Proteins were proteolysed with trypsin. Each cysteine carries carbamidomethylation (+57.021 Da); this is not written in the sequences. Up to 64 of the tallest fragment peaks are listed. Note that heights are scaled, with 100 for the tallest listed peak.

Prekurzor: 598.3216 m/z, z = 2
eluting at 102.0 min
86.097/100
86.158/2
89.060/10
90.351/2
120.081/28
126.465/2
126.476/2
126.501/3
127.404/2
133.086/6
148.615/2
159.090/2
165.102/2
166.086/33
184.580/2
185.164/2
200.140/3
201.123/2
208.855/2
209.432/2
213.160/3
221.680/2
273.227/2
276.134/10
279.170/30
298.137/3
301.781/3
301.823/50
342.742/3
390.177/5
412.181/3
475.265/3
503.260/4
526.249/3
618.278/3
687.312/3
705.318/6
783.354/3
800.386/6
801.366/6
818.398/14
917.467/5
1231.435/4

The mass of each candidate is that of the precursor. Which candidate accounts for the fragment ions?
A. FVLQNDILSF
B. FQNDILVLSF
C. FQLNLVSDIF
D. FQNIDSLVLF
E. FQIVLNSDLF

D
Matched ions (b and y): 1 for A, 4 for B, 5 for C, 9 for D and 4 for E.

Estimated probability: 99%
Fragment ions: y1 166.086, y2 279.170, b2 276.134, b3 390.177, b4 503.260, b5 618.278, b6 705.318, b7 818.398, b8 917.467, b6-H2O 687.312, b7-H2O 800.386, b7-NH3 801.366, a4 475.265, int. LV-CO 185.164, int. SL 201.123, int. LV 213.160, immonium L/I 86.097, immonium F 120.081